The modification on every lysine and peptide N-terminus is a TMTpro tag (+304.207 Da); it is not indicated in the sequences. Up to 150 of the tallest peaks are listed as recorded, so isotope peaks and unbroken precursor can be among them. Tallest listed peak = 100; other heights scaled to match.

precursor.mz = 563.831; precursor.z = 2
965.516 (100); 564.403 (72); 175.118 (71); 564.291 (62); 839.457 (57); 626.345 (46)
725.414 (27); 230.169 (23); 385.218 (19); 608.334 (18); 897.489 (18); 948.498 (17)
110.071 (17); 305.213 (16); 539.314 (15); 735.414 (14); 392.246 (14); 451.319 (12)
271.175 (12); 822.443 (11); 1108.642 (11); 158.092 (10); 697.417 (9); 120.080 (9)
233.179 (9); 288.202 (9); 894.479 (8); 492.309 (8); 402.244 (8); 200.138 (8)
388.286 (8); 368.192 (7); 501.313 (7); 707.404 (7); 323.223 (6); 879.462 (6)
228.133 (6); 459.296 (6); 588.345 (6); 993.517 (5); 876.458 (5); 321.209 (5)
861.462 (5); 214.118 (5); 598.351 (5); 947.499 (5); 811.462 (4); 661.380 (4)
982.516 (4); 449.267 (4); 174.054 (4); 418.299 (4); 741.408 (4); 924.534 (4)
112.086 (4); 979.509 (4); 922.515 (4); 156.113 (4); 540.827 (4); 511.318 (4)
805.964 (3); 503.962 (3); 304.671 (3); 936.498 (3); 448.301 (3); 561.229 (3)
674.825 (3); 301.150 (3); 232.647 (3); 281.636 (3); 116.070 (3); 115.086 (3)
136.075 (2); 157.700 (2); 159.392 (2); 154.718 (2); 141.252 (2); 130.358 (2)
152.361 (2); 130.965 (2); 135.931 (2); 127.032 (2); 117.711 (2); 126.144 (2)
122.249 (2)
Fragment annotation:
y1: 175.118
y2: 288.202
y3: 402.244
y4: 501.313
y5: 588.345
y6: 735.414
b1: 392.246
b2: 539.314
b3: 626.345
b4: 725.414
b5: 839.457
y1-NH3: 158.092
y2-NH3: 271.175
y3-NH3: 385.218
b3-H2O: 608.334
b4-H2O: 707.404
a2: 511.318
a3: 598.351
a4: 697.417
a5: 811.462
int. NL-CO: 200.138
int. VN: 214.118
int. NL: 228.133
int. SVN: 301.150
imm R-NH3: 112.086
imm F: 120.080
intact tag: 305.213
Likeliest peptide: SFSVNLR
Estimated probability: 99%
Modified residues: only the fixed ones
Theoretical neutral mass: 1125.6467 Da
Intensity explained: 44%
Bonds covered: 6 of 6
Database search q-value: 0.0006
Species: Mus musculus
Precursor neutral mass: 1125.647 Da

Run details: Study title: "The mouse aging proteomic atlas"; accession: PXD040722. Sample species: Mus musculus. Conditions of this sample: strain: C57BL/6J; genotype: wild type; mixed in run: ages 6, 15, 24 and 30 months. The sample was digested using trypsin. These spectra were measured on Orbitrap Fusion Lumos.